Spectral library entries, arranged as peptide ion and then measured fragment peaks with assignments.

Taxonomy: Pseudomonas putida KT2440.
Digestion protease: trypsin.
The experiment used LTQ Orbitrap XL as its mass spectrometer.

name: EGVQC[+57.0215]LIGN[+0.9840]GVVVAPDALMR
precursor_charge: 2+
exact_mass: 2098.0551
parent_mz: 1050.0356
mz: [385.153, 396.187, 490.279, 556.216, 578.294, 669.302, 687.313, 702.360, 773.396, 800.403, 872.466, 971.538, 1070.599, 1127.624, 1242.652, 1299.673, 1412.753, 1525.849, 1685.881]
I: [176, 535, 1267, 1161, 422, 602, 1499, 2867, 3635, 442, 1486, 2086, 197, 2360, 1997, 10000, 3237, 786, 426]
assignment: [null, "b4-18", "y4", "b5-18", null, "b6-18", "b6", "y6", "y7", "b7", "y8", "y9", "y10", "y11", "y12", "y13", "y14", "y15", "y16"]
Est. probability: 99%